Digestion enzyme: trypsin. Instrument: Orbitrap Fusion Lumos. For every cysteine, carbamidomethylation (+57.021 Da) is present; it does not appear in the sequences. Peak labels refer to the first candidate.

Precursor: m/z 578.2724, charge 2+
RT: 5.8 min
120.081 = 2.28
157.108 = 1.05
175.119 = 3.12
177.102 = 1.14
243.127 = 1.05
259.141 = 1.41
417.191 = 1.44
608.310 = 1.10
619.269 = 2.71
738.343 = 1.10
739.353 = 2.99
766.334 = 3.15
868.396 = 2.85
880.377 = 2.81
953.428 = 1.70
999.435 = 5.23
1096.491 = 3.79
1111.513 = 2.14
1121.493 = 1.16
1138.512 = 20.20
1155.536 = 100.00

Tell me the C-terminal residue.
The residue is arginine (R).

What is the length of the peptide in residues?
Its length is 9 residues.

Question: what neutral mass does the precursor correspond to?
1154.530 Da, found by subtracting 1.00728 from the m/z and multiplying the difference by 2.

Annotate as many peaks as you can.
175.119: y1 +R, 608.310: y5, 739.353: y6 +M, 868.396: y7 +E, 999.435: y8 +M, 417.191: b3 +RME, 619.269: b5 +MA, 766.334: b6 +F, 880.377: b7 +N, 157.108: y1-H2O, 259.141: y2-NH3, 738.343: a6, 1155.536: precursor, 120.081: imm F

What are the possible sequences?
RMEMAFNTR (secure, 99%)

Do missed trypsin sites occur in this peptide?
Missed sites: 1, after R1.

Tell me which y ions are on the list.
y1, y5, y6, y7 and y8.

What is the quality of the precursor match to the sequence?
m/z calculated: 578.2735. Resulting error: -1.9 ppm.

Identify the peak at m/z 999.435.
That peak, m/z 999.435, is y8: the last 8 residues (MEMAFNTR), charge 1+.